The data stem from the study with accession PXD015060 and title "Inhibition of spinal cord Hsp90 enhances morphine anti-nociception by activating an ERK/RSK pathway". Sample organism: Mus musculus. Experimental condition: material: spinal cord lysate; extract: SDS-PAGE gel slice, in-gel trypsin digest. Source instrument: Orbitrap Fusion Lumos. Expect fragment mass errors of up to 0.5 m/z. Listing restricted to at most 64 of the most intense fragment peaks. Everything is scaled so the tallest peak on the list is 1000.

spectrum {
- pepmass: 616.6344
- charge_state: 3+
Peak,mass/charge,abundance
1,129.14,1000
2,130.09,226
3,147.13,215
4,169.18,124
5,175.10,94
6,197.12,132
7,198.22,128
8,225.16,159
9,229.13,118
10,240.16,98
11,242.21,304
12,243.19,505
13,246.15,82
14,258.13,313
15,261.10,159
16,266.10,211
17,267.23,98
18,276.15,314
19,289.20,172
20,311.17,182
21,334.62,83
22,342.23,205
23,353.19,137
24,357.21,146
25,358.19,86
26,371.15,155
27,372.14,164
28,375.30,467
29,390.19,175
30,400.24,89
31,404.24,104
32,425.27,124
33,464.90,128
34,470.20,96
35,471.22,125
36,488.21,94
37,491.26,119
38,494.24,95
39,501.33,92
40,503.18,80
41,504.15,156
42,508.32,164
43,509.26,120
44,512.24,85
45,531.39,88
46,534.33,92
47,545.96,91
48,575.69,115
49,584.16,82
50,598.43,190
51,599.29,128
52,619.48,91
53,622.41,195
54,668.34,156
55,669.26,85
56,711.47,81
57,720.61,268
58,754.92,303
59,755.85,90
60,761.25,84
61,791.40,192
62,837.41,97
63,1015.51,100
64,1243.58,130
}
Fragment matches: {"y1": 147.13, "y2": 276.15, "y3": 404.24, "y4": 491.26, "y4++": 246.15, "y5": 619.48, "y7": 791.40, "y8++": 464.90, "y9": 1015.51, "y9++": 508.32, "y11": 1243.58, "y11++": 622.41, "y13++": 720.61, "b2": 242.21, "y1-H2O": 129.14, "y2-H2O": 258.13, "y14-H3PO4++": 754.92, "b2-NH3": 225.16, "b4-H2O": 488.21, "b3-H3PO4 or b6-H3PO4++": 311.17, "p-H3PO4+++": 584.16}
Proposed peptide: LKS(ph)PVLDSHGDKSQEK - secure, 99%
Mass error: -0.7 ppm
From protein: Protein prune homolog 2 (Prune2, Q52KR3)
Species: Mus musculus
Observed mass: 1846.881 Da